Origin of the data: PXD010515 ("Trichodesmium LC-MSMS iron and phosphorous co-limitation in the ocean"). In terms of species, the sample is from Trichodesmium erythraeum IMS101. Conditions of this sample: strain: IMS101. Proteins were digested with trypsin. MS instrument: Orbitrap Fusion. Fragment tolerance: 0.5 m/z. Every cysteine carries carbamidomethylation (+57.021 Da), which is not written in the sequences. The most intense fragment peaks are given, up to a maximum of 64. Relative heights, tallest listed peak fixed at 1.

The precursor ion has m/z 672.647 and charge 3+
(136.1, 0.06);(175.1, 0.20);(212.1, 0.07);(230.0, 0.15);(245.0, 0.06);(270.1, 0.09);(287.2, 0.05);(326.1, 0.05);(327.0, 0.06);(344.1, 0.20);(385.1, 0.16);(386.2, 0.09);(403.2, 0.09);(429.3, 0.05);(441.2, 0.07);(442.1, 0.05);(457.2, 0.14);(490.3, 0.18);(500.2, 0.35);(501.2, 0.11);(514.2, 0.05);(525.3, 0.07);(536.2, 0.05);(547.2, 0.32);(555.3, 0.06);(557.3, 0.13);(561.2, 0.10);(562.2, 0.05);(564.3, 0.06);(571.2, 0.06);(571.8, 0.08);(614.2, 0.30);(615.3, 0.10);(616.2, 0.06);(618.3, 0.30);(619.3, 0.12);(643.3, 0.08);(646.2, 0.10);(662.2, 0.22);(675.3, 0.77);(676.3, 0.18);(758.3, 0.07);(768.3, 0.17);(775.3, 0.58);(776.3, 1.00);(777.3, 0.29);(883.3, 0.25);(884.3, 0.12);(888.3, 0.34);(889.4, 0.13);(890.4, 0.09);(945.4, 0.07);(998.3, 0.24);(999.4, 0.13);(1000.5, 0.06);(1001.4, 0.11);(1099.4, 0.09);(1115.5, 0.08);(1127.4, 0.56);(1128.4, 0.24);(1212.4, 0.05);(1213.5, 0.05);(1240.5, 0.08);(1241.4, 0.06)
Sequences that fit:
- DRLN[+0.9840]GGPGDDELTGGASIDR: fairly high
Modified residues: deamidation on N4
Formula: C80H130N26O35
Calculated mass: 2014.9192 Da
Explained intensity: 64%
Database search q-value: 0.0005
Protein: Hemolysin-type calcium-binding region (Tery_2055, Q113M8)
Precursor neutral mass: 2014.919 Da
Order taken from the database: D1-N4, P7-G8, I18-D19
Fragment assignments:
175.1	y1
385.1	b3 or y3-H2O
403.2	y3
490.3	y4
500.2	b4
501.2	b4+i
555.3	b11-H2O²⁺
557.3	b5
561.2	y5
564.3	b11²⁺
614.2	b6
615.3	b6+i
618.3	y6
619.3	y6+i
662.2	b13-H2O²⁺
675.3	y7
676.3	y7+i
758.3	y8-H2O
768.3	b8
776.3	y8
777.3	y8+i
883.3	b9
884.3	b9+i
998.3	b10
999.4	b10+i
1127.4	b11
1128.4	b11+i
1240.5	b12
1241.4	b12+i